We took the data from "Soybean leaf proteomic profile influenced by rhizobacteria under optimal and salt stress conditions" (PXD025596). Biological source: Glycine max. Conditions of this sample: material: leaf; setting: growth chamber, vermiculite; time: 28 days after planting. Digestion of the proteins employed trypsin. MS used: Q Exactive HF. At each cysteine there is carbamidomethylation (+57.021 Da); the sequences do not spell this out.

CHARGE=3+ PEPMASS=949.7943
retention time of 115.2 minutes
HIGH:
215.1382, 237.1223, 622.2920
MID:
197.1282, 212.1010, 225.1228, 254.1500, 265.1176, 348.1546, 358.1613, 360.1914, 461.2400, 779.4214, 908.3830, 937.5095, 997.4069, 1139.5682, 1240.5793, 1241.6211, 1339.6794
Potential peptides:
* LTYTLDEIEGPFEVTSDGTVKFEEK (60%)
Neutral mass: 2846.361 Da
Identified fragments:
| m/z | ion |
|---|---|
| 779.4214 | y6 |
| 937.5095 | y8 |
| 1139.5682 | y10 |
| 1339.6794 | y12 |
| 215.1382 | b2 |
| 197.1282 | b2-H2O |
| 360.1914 | b3-H2O |
| 461.2400 | b4-H2O |
| 237.1223 | int TY-CO |
| 265.1176 | int TY |
| 358.1613 | int LDE |